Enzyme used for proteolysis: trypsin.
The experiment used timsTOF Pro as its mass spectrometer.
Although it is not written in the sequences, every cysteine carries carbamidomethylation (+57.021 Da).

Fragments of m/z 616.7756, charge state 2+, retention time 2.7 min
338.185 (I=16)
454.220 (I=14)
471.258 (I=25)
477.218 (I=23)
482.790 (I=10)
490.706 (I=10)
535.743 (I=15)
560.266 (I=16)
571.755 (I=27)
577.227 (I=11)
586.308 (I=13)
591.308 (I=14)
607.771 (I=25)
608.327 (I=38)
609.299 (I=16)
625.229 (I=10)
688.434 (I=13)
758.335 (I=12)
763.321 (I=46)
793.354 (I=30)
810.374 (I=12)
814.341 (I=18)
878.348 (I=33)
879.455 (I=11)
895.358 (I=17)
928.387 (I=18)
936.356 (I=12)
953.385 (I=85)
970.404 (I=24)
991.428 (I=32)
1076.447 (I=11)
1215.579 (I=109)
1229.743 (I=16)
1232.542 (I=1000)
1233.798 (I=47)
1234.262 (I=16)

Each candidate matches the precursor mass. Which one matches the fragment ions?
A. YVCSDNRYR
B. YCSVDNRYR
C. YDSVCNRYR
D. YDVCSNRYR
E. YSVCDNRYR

Choose A, YVCSDNRYR. b and y ions that find a matching peak: 6 for A, 4 for B, 4 for C, 4 for D and 4 for E.

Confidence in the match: 98%
Assignments:
y2	338.185
y4-NH3	591.308
precursor-H2O^2	607.771
y4	608.327
b5	625.229
y6-NH3	793.354
y6	810.374
b7-NH3	878.348
b7	895.358
y7-NH3	953.385
y7	970.404
precursor	1232.542